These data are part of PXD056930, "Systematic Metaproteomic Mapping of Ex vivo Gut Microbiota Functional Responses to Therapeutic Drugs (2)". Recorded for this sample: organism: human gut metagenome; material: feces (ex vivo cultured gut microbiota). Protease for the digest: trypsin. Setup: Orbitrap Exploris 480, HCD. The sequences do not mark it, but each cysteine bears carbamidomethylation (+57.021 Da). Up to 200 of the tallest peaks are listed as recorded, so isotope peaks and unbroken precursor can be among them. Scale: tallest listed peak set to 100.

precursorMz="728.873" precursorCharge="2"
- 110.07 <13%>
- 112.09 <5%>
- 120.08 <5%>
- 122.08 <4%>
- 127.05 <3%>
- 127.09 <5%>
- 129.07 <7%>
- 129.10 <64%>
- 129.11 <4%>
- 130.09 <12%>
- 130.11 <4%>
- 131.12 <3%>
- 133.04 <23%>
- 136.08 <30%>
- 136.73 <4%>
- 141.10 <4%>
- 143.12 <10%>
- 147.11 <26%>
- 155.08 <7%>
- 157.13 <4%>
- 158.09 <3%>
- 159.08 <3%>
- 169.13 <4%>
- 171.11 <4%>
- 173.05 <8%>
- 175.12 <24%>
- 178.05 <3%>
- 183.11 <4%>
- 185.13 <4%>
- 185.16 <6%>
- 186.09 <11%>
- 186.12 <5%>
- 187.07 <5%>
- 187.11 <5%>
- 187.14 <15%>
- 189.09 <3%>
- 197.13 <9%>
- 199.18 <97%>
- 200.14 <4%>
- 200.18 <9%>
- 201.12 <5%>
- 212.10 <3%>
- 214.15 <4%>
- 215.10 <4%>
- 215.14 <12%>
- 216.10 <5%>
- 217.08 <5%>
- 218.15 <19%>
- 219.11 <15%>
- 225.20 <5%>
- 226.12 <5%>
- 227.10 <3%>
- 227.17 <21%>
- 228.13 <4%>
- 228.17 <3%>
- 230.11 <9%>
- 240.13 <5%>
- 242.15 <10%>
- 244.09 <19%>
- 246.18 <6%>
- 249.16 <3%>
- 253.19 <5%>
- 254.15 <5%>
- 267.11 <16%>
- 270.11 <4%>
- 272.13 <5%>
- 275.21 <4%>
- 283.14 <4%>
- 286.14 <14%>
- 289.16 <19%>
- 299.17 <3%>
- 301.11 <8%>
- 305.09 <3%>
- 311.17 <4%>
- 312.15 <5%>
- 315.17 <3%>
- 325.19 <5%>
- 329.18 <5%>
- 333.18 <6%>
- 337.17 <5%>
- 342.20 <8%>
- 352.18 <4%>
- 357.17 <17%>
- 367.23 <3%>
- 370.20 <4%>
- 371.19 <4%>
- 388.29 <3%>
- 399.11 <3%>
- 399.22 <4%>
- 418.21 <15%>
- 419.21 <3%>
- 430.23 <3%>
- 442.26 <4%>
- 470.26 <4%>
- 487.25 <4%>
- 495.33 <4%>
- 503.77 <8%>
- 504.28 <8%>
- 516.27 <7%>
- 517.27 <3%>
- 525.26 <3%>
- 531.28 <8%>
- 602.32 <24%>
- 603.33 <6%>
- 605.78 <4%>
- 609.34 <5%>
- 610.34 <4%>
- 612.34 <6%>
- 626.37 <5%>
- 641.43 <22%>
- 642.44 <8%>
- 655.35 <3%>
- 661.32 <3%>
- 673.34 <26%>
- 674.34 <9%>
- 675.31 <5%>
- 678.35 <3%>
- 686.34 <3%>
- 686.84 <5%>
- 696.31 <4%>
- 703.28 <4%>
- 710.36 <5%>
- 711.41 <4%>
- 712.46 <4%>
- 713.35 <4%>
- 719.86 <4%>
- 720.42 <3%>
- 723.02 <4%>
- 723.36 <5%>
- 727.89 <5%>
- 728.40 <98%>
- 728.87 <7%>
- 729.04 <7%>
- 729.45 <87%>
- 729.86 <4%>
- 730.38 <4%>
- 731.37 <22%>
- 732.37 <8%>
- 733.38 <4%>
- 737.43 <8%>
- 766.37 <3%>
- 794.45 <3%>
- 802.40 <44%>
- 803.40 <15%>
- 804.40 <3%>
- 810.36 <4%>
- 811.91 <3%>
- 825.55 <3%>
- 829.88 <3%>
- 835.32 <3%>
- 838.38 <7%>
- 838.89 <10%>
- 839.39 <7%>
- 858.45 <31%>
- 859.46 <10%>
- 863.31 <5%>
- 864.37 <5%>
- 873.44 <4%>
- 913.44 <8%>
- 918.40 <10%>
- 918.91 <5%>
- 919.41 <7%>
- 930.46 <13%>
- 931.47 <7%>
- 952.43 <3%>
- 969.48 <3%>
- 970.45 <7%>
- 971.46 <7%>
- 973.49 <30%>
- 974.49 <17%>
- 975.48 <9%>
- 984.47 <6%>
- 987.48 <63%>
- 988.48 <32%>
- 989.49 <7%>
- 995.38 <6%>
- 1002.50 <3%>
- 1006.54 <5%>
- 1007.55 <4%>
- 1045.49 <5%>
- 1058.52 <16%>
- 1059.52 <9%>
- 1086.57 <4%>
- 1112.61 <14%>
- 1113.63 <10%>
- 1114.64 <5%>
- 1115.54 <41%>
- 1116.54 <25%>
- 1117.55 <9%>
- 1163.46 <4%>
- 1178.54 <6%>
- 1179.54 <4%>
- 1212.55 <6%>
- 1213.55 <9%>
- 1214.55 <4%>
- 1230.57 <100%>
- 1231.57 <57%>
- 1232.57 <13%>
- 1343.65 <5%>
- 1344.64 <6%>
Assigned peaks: 175.12 -> y(1) +R, 289.16 -> y(2) +N, 418.21 -> y(3) +E, 531.28 -> y(4) +I, 602.32 -> y(5) +A, 731.37 -> y(6) +E, 802.40 -> y(7) +A, 930.46 -> y(8) +Q, 987.48 -> y(9) +G, 1058.52 -> y(10) +A, 1115.54 -> y(11) +G, 1230.57 -> y(12) +D, 1343.65 -> y(13) +I, 227.17 -> b(2) +II, 342.20 -> b(3) +D, 399.22 -> b(4) +G, 470.26 -> b(5) +A, 655.35 -> b(7) +GQ, 158.09 -> y(1)-17, 713.35 -> y(6)-18, 913.44 -> y(8)-17, 969.48 -> y(9)-18, 970.45 -> y(9)-17, 1212.55 -> y(12)-18, 1213.55 -> y(12)-17, 838.38 -> b(9)-17, 199.18 -> a(2), 442.26 -> a(5), 719.86 -> precursor-18(2+), 728.87 -> precursor(2+), 129.07 -> int(GA), 157.13 -> int(AI-28), 173.05 -> int(DG), 185.13 -> int(AI), 186.09 -> int(GQ), 216.10 -> int(EN-28), 244.09 -> int(EN), 286.14 -> int(IDG), 301.11 -> int(DGAG), 357.17 -> int(IEN), 112.09 -> imm R-17, 129.11 -> imm R, 200.18 -> a(2) isotope, 419.21 -> y(3) isotope, 603.33 -> y(5) isotope, 732.37 -> y(6) isotope, 733.38 -> y(6) 2nd isotope, 803.40 -> y(7) isotope, 804.40 -> y(7) 2nd isotope, 931.47 -> y(8) isotope, 971.46 -> y(9)-17 isotope, 988.48 -> y(9) isotope, 989.49 -> y(9) 2nd isotope, 1059.52 -> y(10) isotope, 1116.54 -> y(11) isotope, 1117.55 -> y(11) 2nd isotope, 1214.55 -> y(12)-17 isotope, 1231.57 -> y(12) isotope, 1232.57 -> y(12) 2nd isotope, 1344.64 -> y(13) isotope
ID: IIDGAGQAEAIENR
Estimated confidence: 99%
Also possible: nothing close
Mods: none | Chemical formula: C60H101N19O23 | Explained intensity: 44% | Peptide ends: one end was not made by the enzyme | Stretches of unproven order: none